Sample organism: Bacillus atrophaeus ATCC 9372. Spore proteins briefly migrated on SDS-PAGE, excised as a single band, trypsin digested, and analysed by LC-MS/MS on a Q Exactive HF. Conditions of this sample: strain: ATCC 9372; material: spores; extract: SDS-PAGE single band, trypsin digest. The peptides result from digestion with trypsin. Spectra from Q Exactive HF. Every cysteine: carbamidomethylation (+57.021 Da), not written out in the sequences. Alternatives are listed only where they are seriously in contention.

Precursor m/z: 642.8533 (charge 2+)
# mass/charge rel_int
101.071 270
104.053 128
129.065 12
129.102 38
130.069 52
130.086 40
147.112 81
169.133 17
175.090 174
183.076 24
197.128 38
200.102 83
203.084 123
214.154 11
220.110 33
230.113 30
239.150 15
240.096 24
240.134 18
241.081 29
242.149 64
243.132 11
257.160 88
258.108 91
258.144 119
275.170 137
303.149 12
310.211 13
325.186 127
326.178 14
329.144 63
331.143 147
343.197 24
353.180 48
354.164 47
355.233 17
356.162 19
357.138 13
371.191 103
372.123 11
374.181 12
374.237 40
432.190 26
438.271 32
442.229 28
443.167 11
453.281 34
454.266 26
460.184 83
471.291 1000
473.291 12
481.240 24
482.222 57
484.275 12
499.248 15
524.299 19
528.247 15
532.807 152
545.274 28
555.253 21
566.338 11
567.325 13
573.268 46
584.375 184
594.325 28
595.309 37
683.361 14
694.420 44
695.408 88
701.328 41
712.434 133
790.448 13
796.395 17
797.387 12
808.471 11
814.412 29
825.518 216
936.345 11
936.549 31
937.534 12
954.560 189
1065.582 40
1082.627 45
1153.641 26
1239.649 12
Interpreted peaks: 101.071 [imm Q] | 104.053 [imm M] | 129.102 [y1-H2O] | 130.086 [y1-NH3] | 147.112 [y1] | 169.133 [PV-CO internal] | 175.090 [a2] | 197.128 [PV internal] | 200.102 [AQ internal] | 203.084 [b2] | 214.154 [LQ-CO internal] | 230.113 [QE-CO internal] | 240.096 [QE-H2O internal] | 242.149 [LQ internal] | 243.132 [EL internal] | 257.160 [y2-H2O] | 258.108 [QE internal] | 258.144 [y2-NH3] | 275.170 [y2] | 303.149 [a3] | 310.211 [IPV internal] | 325.186 [PVQ internal] | 329.144 [AQE internal] | 331.143 [b3] | 353.180 [QEL-H2O internal] | 355.233 [LQI internal] | 371.191 [QEL internal] | 374.237 [y3] | 432.190 [a4] | 438.271 [QIPV internal] | 442.229 [AQEL internal] | 453.281 [y4-H2O] | 454.266 [y4-NH3] | 460.184 [b4] | 471.291 [y4] | 484.275 [ELQI internal] | 499.248 [QELQ internal] | 532.807 [y9-H2O²⁺] | 545.274 [a5] | 555.253 [b5-H2O] | 573.268 [b5] | 584.375 [y5] | 695.408 [y6-NH3] | 701.328 [b6] | 712.434 [y6] | 796.395 [b7-H2O] | 797.387 [b7-NH3] | 814.412 [b7] | 825.518 [y7] | 936.549 [y8-H2O] | 937.534 [y8-NH3] | 954.560 [y8] | 1065.582 [y9-NH3] | 1082.627 [y9]
Top hit: MAQELQIPVQK [99%]
Modifications: none
Calculated monoisotopic mass: 1283.6908 Da
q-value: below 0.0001
Order not shown by the fragments: M1-A2